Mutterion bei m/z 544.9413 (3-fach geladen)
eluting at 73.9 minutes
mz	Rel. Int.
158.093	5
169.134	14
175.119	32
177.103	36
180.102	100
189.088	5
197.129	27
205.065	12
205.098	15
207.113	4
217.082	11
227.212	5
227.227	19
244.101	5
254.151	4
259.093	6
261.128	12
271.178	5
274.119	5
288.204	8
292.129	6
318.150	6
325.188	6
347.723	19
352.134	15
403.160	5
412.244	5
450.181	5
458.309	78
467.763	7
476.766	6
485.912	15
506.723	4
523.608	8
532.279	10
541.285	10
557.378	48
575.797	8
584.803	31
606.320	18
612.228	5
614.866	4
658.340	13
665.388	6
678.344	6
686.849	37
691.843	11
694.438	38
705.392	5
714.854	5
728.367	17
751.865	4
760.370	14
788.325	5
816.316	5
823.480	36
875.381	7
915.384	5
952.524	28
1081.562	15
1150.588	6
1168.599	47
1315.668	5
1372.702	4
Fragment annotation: 175.119 [y1 +R]; 288.204 [y2 +L]; 458.309 [y4 +GL]; 557.378 [y5 +V]; 694.438 [y6 +H]; 347.723 [y6^2]; 823.480 [y7 +E]; 412.244 [y7^2]; 952.524 [y8 +E]; 476.766 [y8^2]; 1081.562 [y9 +E]; 541.285 [y9^2]; 1168.599 [y10 +S]; 584.803 [y10^2]; 1315.668 [y11 +F]; 658.340 [y11^2]; 686.849 [y12^2 +G]; 760.370 [y13^2 +M[Oxidation]]; 261.128 [b2 +IM[Oxidation]]; 318.150 [b3 +G]; 158.093 [y1-NH3]; 271.178 [y2-NH3]; 467.763 [y8-H2O^2]; 532.279 [y9-H2O^2]; 1150.588 [y10-H2O]; 575.797 [y10-H2O^2]; 728.367 [y13-CH4SO^2]; 197.129 [b2-CH4SO]; 254.151 [b3-CH4SO]; 875.381 [b8-CH4SO]; 523.608 [prec-CH4SO^3]; 177.103 [int(GF-CO)]; 189.088 [int(SE-CO)]; 205.065 [int(M[Oxidation]G)]; 205.098 [int(GF)]; 217.082 [int(SE)]; 259.093 [int(EE)]; 274.119 [int(GFS-H2O)]; 292.129 [int(GFS)]; 352.134 [int(M[Oxidation]GF)]
First choice: IM[Oxidation]GFSEEEHVGLLR
Est. probability: 0.99
PTMs: oxidation on M2 | Molecular formula: C71H113N19O23S | Calculated monoisotopic mass: 1631.7977 Da | Precursor error: +2.6 ppm | Bond coverage: 12 of 13 | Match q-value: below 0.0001 | Source protein: Myosin-9 isoform X1 (myh9b, A0AC58J082) | Taxon: Danio rerio | Observed mass: 1631.802 Da

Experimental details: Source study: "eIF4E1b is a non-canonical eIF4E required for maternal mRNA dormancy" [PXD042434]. Source species: Danio rerio. Anti-GFP agarose immunoprecipitation from oocyte or embryo lysates, on-bead tryptic digestion; nanoLC (PepMap C18, 120 min gradient) on Orbitrap Exploris 480 or Orbitrap Eclipse with FAIMS, data-dependent acquisition. The digest was prepared with trypsin. Fragmentation by HCD.